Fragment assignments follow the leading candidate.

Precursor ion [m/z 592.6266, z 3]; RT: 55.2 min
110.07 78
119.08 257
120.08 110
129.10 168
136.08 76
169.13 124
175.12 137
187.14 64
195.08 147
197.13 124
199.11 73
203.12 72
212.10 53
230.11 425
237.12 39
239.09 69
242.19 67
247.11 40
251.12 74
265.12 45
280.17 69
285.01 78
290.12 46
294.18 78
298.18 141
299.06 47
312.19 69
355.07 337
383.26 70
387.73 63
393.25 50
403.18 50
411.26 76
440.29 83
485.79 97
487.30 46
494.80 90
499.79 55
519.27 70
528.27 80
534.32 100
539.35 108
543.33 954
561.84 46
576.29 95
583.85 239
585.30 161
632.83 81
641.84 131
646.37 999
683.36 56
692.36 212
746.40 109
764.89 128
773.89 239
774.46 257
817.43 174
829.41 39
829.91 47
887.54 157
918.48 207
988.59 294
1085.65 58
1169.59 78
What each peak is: 230.11 [b2] | 773.89 [y14 2+] | 692.36 [y13 2+] | 918.48 [y8] | 817.43 [y7] | 585.30 [y11 2+] | 175.12 [y1] | 641.84 [y12 2+] | 764.89 [y14-H2O 2+] | 746.40 [y6] | 576.29 [y11-H2O 2+] | 632.83 [y12-H2O 2+] | 528.27 [y9 2+] | 1169.59 [y11] | 110.07 [imm. H] | 136.08 [imm. Y] | 519.27 [y9-H2O 2+] | 683.36 [y13-H2O 2+] | 212.10 [b2-H2O] | 829.91 [y15-NH3 2+ 13C] | 487.30 [y4] | 829.41 [y15-NH3 2+]
Assignment: TQYTLGGHTAC(+57.02)VNVVR, fairly confident
Modified residues: carbamidomethylation on C11 | Monoisotopic mass: 1774.8785 Da | Precursor mass error: -11.5 ppm | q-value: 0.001 | Protein match: Notchless-like WD40 repeat-containing protein (A0A0F7SIP1) | Residues: 291-306 | Taxon: Phaffia rhodozyma | Precursor neutral mass: 1774.858 Da | Order taken from the database: T1-Q2, C11-V12, N13-V15

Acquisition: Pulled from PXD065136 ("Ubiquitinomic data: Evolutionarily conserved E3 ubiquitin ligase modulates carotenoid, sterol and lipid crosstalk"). Material from Phaffia rhodozyma was analysed. Recorded for this sample: strain: CBS 6938; material: cells; time: 12 h culture; extract: K-ε-GG ubiquitin remnant peptide enrichment. Cleaved with trypsin. Which instrument and fragmentation? Q Exactive HF-X and HCD.